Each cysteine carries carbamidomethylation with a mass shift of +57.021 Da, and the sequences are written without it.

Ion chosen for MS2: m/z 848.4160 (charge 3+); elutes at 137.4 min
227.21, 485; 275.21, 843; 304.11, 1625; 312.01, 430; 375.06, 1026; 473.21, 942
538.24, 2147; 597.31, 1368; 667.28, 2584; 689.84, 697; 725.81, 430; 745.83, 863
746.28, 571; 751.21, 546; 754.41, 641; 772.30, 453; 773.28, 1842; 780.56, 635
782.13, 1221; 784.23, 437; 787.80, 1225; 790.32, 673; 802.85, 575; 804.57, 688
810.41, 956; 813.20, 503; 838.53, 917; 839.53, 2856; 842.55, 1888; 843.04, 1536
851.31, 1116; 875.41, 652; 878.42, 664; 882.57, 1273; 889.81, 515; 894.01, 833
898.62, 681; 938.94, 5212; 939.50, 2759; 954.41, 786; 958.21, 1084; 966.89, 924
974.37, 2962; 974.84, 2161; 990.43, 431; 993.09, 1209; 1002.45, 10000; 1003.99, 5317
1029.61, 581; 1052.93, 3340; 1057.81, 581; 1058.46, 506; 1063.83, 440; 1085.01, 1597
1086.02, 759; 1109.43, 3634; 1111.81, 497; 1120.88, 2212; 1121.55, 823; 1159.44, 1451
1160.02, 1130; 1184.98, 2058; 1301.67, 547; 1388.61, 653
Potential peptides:
1) LLVITGPCSIHNEEEALEYAER (high, 99%)
Chemical formula: C110H175N29O38S; Cleavages seen: 13 of 21; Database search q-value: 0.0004; Precursor neutral mass: 2542.226 Da
Fragment matches: 1002.45 y17 2+, 1003.99 b18 2+, 938.94 b17 2+, 1109.43 y9, 1052.93 y18 2+, 974.37 y16 2+, 667.28 y5, 1120.88 b20 2+, 538.24 y4, 1184.98 b21 2+, 842.55 parent-H2O 3+, 773.28 y20 3+ or b14-H2O 2+, 304.11 y2, 1085.01 b19 2+, 1159.44 y20 2+, 597.31 b6, 882.57 b16 2+, 851.31 y7, 375.06 y3, 745.83 y12 2+, 227.21 b2

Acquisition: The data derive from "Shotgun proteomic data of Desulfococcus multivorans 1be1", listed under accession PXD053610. Sampled organism(s): Desulfococcus multivorans DSM 2059. Sample details: strain: 1be1 (DSM 2059); material: cells; extract: whole-cell lysate, tryptic digest (soluble proteins, shotgun). Digestion protease: trypsin. For these measurements the instrument was Bruker Daltonics amaZon series. Fragment masses are of low resolution, good to about 0.5 m/z.